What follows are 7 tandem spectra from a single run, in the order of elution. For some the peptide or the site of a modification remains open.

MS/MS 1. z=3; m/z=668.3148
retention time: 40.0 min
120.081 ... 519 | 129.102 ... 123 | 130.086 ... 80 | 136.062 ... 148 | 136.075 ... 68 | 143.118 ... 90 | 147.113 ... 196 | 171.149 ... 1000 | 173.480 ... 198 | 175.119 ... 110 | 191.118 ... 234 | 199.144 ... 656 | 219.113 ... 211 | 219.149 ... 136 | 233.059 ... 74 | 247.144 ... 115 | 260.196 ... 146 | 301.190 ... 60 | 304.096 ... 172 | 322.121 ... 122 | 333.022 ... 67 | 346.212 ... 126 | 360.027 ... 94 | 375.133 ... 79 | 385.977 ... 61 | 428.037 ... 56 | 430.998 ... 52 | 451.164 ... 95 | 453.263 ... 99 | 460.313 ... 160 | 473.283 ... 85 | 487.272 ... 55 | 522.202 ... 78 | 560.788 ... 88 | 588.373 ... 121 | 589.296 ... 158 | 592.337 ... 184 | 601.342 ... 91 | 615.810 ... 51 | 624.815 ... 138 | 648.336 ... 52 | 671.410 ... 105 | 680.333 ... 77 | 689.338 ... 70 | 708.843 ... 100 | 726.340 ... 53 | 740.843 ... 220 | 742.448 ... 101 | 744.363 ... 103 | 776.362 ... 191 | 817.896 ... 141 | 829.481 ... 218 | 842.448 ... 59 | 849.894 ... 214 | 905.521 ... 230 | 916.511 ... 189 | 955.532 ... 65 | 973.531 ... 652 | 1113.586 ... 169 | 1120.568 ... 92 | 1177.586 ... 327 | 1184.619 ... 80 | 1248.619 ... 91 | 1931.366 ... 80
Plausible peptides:
1. VVFAC[+57.0215]EAGMGSSAM[+15.9949]GASILK selected as M+1	50%
2. VVFAC[+57.0215]EAGM[+15.9949]GSSAMGASILK selected as M+1	35%
Too few site-determining ions to place the modification firmly.
Protein match: PTS system mannitol-specific EIICB component (K1I37_20545, T0CZM4); Measured neutral mass: 2001.923 Da (M+1 peak)
Fragment ions (top candidate):
147.113 y(1)
260.196 y(2)
460.313 y(4)
588.373 y(6)
199.144 b(2)
346.212 b(3)
129.102 y(1)-H2O
130.086 y(1)-NH3
671.410 y(7)-CH4SO
742.448 y(8)-CH4SO
829.481 y(9)-CH4SO
916.511 y(10)-CH4SO
973.531 y(11)-CH4SO
171.149 a(2)
120.081 imm. F

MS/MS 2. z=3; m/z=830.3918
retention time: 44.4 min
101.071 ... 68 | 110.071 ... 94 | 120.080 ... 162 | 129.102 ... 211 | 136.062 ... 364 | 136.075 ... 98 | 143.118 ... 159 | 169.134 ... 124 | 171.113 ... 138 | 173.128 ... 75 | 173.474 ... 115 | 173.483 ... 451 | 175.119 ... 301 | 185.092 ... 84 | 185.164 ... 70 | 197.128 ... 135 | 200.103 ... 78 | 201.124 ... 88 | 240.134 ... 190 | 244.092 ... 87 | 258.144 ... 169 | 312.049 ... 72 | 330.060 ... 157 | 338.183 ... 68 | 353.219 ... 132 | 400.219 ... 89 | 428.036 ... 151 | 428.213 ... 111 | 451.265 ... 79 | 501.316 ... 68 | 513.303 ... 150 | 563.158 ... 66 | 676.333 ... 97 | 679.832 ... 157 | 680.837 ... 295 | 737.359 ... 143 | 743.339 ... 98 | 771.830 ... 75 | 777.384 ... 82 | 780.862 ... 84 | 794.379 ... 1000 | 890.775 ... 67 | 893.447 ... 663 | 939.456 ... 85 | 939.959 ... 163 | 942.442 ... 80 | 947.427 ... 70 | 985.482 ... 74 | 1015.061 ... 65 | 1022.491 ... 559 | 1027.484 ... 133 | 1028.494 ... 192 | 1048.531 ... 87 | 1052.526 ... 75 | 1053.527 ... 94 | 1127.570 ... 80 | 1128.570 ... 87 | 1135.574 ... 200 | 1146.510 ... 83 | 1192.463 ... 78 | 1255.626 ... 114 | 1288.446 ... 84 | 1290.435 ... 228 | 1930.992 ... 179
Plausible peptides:
1. IKDGVPVYS[+79.9663]GEQIEVGGNDLYR selected as M+1	90%
PTMs: phosphorylation on S9; Protein match: Thymidine kinase (tdk, T0CAI2); Measured neutral mass: 2488.154 Da (M+1 peak)
Fragment ions:
175.119 y(1)
338.183 y(2)
451.265 y(3)
737.359 y(6)
794.379 y(7)
893.447 y(8)
1022.491 y(9)
1135.574 y(10)
513.303 b(5)
939.456 y(17)-H3PO4++
1127.570 b(11)-H3PO4
1255.626 b(12)-H3PO4
353.219 GVPV internal
400.219 KDGV internal
428.213 GEQI internal
101.071 imm. Q
136.075 imm. Y
939.959 y(17)-H3PO4++ iso1
1128.570 b(11)-H3PO4 iso1

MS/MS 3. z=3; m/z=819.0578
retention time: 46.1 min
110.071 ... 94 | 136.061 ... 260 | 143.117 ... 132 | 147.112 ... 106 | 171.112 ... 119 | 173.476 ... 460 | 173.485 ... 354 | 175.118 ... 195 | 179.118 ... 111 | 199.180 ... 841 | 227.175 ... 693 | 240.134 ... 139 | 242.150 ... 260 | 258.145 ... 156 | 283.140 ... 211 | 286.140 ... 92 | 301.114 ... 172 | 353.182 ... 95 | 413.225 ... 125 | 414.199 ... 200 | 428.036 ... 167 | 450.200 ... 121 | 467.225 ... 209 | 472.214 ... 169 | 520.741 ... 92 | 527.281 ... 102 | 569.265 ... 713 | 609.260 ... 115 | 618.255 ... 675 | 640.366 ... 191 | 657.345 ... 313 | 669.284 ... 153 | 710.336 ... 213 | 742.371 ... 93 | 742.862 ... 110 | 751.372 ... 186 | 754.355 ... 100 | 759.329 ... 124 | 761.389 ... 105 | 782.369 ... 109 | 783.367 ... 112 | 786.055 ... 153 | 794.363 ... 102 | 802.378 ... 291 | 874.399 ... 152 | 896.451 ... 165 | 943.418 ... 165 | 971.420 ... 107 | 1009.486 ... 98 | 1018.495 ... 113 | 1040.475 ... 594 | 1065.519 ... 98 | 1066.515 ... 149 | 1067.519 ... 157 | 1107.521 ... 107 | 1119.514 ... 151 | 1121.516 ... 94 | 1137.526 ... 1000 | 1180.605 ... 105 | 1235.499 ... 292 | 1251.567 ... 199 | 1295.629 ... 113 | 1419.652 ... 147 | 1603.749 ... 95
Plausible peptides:
1. IILQGDLPSPANPPS[+79.9663]GC[+57.0215]PFHTR selected as M+1	99%
PTMs: phosphorylation on S15 and carbamidomethylation on C17; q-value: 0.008; Protein match: Dipeptide ABC transporter ATP-binding protein (K1I37_08295, T0D9T0); Measured neutral mass: 2454.152 Da (M+1 peak)
Fragment ions:
175.118 y(1)
413.225 y(3)
657.345 y(5)
874.399 y(7)
1235.499 y(10)
618.255 y(10)++
759.329 y(13)++
227.175 b(2)
640.366 b(6)
943.418 y(8)-H3PO4
472.214 y(8)-H3PO4++
1040.475 y(9)-H3PO4
520.741 y(9)-H3PO4++
1137.526 y(10)-H3PO4
569.265 y(10)-H3PO4++
1251.567 y(11)-H3PO4
1419.652 y(13)-H3PO4
710.336 y(13)-H3PO4++
1603.749 y(15)-H3PO4
802.378 y(15)-H3PO4++
1065.519 y(20)-H3PO4++
199.180 a(2)
242.150 LQ internal
283.140 PAN internal
286.140 GDL internal
301.114 QGD internal
353.182 PSPA internal
414.199 LQGD internal
467.225 PSPAN internal
110.071 imm. H

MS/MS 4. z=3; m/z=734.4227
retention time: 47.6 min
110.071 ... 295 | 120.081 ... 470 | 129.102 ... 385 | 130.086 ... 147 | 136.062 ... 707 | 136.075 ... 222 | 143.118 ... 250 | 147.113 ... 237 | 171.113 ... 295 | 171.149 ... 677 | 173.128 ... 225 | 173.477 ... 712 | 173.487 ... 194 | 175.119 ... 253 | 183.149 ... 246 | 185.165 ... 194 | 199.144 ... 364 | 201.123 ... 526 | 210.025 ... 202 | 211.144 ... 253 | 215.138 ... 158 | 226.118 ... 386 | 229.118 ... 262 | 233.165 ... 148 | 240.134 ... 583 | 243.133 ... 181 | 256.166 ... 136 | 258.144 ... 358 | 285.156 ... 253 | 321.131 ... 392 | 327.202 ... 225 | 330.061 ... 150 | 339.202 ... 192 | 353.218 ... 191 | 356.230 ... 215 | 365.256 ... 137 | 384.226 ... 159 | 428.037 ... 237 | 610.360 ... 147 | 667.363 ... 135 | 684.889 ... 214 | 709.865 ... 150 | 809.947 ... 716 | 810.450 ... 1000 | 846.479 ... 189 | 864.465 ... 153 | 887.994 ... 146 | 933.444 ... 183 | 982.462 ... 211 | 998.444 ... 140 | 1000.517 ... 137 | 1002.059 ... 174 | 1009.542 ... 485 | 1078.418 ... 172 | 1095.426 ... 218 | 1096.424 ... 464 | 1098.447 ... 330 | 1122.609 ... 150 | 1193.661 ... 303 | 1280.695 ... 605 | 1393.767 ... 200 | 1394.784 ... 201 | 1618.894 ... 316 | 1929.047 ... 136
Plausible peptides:
1. VVAGVGVPQISAIYNSATVARK selected as M+1	99%
PTMs: none; Protein match: Inosine-5'-monophosphate dehydrogenase (guaB, A0A9E6ZJ65); Measured neutral mass: 2200.246 Da (M+1 peak)
Fragment ions:
147.113 y(1)
846.479 y(8)
1009.542 y(9)
1193.661 y(11)
1280.695 y(12)
1393.767 y(13)
1618.894 y(15)
809.947 y(15)++
887.994 y(17)++
199.144 b(2)
327.202 b(4)
129.102 y(1)-H2O
130.086 y(1)-NH3
171.149 a(2)
256.166 VGV internal
285.156 AGVG internal
339.202 PQI internal
353.218 VGVP internal
136.075 imm. Y
810.450 y(15)++ iso1

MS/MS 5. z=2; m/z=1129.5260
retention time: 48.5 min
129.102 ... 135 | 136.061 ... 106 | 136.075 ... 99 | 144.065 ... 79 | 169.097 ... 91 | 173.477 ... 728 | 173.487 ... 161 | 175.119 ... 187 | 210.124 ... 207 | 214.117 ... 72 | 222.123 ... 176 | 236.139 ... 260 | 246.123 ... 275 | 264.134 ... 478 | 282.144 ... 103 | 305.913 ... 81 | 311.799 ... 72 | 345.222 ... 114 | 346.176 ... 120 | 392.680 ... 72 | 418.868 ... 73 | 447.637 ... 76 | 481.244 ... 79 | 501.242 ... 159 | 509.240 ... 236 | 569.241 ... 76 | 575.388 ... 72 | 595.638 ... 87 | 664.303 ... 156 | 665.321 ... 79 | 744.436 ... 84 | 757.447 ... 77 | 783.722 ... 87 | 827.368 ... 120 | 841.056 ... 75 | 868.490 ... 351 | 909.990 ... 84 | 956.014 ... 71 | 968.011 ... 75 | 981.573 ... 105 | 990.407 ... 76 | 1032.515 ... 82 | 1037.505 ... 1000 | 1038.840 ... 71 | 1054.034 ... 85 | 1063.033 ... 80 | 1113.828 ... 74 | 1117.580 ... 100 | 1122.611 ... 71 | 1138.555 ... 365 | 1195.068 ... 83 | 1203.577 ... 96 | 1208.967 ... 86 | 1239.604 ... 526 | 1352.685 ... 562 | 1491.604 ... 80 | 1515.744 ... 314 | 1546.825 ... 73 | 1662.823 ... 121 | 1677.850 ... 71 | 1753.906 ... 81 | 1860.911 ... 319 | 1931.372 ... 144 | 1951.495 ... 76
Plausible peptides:
1. MGKPT[+79.9663]FYITTPIYYPNDR selected as M+1	99%
PTMs: phosphorylation on T5; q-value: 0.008; Protein match: Methionine--tRNA ligase (metG, T0DPA1); Measured neutral mass: 2257.037 Da (M+1 peak)
Fragment ions:
175.119 y(1)
501.242 y(4)
664.303 y(5)
827.368 y(6)
1037.505 y(8)
1138.555 y(9)
1239.604 y(10)
1352.685 y(11)
1515.744 y(12)
1662.823 y(13)
136.075 imm. Y

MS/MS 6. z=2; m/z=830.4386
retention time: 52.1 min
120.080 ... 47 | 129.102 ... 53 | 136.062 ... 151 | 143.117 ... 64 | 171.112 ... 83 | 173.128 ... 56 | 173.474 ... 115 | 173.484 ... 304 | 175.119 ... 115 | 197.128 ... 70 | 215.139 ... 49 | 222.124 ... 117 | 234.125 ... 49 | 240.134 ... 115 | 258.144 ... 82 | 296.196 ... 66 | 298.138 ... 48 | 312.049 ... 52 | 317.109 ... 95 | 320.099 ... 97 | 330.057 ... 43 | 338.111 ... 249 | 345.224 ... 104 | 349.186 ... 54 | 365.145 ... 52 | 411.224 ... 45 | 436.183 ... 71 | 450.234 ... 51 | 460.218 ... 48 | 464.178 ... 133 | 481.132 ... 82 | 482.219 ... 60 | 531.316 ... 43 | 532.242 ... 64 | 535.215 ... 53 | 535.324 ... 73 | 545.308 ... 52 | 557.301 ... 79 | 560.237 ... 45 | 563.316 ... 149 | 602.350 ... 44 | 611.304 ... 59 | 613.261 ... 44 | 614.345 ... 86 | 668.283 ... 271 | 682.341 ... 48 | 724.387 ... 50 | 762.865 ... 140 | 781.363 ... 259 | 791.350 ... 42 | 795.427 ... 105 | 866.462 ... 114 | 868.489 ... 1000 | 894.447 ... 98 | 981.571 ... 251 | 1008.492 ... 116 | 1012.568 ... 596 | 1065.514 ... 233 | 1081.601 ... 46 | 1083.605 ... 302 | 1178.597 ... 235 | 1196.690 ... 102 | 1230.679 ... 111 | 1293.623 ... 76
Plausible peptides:
1. SN[+0.9840]NFLAPAEIAELAAK	55%
2. SNN[+0.9840]FLAPAEIAELAAK	30%
Too few site-determining ions to place the modification firmly.
Protein match: Formate/nitrite transporter family protein (K1I37_06410, T0BQB9); Measured neutral mass: 1658.863 Da
Fragment ions (top candidate):
531.316 y(5)
602.350 y(6)
1012.568 y(10)
1083.605 y(11)
1196.690 y(12)
317.109 b(3)
464.178 b(4)
129.102 y(1)-H2O
560.237 b(5)-NH3
436.183 a(4)
120.080 imm. F

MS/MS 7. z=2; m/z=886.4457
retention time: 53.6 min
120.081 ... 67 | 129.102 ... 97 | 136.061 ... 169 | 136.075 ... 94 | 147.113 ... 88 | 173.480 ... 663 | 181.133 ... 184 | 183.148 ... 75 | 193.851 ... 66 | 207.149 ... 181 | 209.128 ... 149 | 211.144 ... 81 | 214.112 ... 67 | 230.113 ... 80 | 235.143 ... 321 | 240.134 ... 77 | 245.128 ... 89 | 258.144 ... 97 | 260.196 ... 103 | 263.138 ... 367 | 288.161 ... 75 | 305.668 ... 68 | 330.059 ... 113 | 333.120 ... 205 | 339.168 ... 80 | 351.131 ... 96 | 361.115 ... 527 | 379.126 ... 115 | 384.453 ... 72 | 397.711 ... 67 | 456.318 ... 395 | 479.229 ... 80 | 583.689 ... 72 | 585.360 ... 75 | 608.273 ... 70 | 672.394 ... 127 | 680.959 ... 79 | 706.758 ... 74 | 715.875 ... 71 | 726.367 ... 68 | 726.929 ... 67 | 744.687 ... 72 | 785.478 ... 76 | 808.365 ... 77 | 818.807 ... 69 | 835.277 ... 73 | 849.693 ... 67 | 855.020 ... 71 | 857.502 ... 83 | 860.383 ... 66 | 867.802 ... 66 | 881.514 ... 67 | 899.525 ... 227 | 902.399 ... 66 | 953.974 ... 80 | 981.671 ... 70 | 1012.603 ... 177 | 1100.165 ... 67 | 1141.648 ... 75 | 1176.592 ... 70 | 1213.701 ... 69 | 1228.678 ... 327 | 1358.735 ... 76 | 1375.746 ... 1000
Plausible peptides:
1. MALFS[+79.9663]ELNLSEPVLK selected as M+1	99%
PTMs: phosphorylation on S5; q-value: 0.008; Protein match: ATP-dependent RNA helicase CshA (K1I37_06765, T0D134); Measured neutral mass: 1770.877 Da (M+1 peak)
Fragment ions:
147.113 y(1)
260.196 y(2)
456.318 y(4)
585.360 y(5)
672.394 y(6)
785.478 y(7)
899.525 y(8)
1012.603 y(9)
1141.648 y(10)
129.102 y(1)-H2O
881.514 y(8)-H2O
120.081 imm. F

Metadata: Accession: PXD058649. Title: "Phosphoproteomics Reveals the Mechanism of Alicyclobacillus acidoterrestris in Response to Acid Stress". Material from Alicyclobacillus acidoterrestris was analysed. The study asks how the juice-spoilage bacterium Alicyclobacillus acidoterrestris responds to acid stress at the level of protein phosphorylation. Log-phase cells were moved into medium at pH 2.0, 2.5, 3.0 or 4.0 (control) for 20 or 60 minutes and analysed by quantitative phosphoproteomics. Cells ground in liquid nitrogen, lysed in urea buffer, TCA precipitated, trypsin digested, reduced and alkylated; phosphopeptides enriched; LC-MS/MS on Q Exactive HF. Conditions of this sample: material: cells; medium: AAM medium. Proteolysis: trypsin. Which instrument and fragmentation? Q Exactive HF and HCD.